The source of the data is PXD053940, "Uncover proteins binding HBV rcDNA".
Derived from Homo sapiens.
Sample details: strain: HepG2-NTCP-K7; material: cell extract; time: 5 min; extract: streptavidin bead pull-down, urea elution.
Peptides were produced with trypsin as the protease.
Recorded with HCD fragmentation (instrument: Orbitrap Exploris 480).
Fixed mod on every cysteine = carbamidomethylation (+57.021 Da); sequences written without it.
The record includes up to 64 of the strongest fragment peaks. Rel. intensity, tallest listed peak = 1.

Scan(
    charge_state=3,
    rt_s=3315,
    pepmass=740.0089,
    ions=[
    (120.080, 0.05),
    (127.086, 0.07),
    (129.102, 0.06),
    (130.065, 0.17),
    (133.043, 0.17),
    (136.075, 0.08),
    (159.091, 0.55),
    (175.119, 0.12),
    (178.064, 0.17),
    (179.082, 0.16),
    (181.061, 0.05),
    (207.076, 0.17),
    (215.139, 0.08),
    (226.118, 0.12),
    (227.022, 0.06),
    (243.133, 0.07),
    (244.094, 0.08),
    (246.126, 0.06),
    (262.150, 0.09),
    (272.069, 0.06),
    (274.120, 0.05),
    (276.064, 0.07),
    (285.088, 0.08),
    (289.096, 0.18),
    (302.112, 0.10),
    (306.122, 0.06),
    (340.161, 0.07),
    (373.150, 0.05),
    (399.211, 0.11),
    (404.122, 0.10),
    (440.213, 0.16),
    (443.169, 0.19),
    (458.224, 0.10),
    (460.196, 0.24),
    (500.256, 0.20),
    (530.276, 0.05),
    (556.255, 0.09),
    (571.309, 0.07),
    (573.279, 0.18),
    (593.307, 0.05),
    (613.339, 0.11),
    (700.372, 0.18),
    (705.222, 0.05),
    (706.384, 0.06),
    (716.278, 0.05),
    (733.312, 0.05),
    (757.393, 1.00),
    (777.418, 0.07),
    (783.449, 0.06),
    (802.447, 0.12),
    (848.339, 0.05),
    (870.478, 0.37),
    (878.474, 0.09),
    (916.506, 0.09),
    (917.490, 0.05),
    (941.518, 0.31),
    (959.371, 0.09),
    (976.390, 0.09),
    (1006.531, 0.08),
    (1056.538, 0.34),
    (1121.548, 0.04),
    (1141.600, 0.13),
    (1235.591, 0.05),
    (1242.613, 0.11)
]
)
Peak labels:
y_1	175.12
y_2	262.15
y_3	399.21
y_4	500.26
y_5	613.34
y_6	700.37
y_7	757.39
y_8	870.48
y_9	941.52
y_10	1056.54
y_11	1242.61
b_2	289.10
b_3	460.20
b_4	573.28
b_5	733.31
b_6	848.34
b_7	976.39
b_2-NH3	272.07
b_3-NH3	443.17
b_4-NH3	556.26
b_5-NH3	716.28
b_7-NH3	959.37
a_1	133.04
internal LT	215.14
internal DQ	244.09
internal IC-CO	246.13
internal IC	274.12
internal CD	276.06
internal WD	302.11
internal WDA	373.15
internal CDQ	404.12
Imm-W	159.09
Rank 1: CQK[Carbamyl]ICDQWDALGSLTHSR (prob. 65%); alternatively [Carbamyl]-CQKICDQWDALGSLTHSR (prob. 20%)
Protein match: Alpha-actinin-4 (ACTN4, O43707) | Residues: 495-512 | Neutral mass: 2217.005 Da